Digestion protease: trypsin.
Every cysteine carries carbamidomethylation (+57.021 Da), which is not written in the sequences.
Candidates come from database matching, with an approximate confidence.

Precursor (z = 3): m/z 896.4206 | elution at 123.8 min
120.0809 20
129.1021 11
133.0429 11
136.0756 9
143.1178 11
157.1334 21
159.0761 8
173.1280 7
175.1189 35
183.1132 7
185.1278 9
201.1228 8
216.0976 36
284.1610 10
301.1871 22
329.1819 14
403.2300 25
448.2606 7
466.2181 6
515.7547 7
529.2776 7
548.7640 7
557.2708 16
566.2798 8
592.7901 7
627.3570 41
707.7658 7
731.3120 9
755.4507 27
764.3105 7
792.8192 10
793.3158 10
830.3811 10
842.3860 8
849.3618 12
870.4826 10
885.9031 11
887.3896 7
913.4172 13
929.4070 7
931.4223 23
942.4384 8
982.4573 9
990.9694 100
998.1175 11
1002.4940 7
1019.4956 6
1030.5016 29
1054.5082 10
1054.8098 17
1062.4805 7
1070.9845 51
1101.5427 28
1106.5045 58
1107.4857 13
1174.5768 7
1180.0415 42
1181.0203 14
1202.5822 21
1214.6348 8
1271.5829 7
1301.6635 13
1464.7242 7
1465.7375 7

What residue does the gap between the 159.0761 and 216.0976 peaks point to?
Spacing 57.0215 -> glycine (G), residue mass 57.0215.

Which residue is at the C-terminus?
R, that is, arginine.

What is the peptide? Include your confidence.
TGGLFACPLSLEETDCYRVDIDR
Match confidence: 0.99

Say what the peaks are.
120.0809 (F immonium), 133.0429 (C(cam) immonium), 136.0756 (Y immonium), 159.0761 (b2), 173.1280 (internal LS-CO), 175.1189 (y1), 183.1132 (internal LS-H2O), 201.1228 (internal LS), 216.0976 (b3), 301.1871 (a4), 329.1819 (b4), 403.2300 (y3), 529.2776 (b6-H2O), 548.7640 (y8++), 842.3860 (y13++), 885.9031 (y14++), 942.4384 (y15++), 982.4573 (y16-NH3++), 990.9694 (y16++), 1062.4805 (y17-NH3++), 1070.9845 (y17++), 1106.5045 (y18++), 1180.0415 (y19++)
Looks chimeric with: ALCDRDVTVTAIGIGDMFHETHESENLYSIACDKPQQVR (5+, m/z 896.03): 185.1278 (b2), 627.3570 (y5), 731.3120 (b6), 755.4507 (y6), 830.3811 (b7), 870.4826 (y7), 1030.5016 (b9), 1101.5427 (y9), 1202.5822 (b11), 1214.6348 (y10), 1301.6635 (y11), 1464.7242 (y12)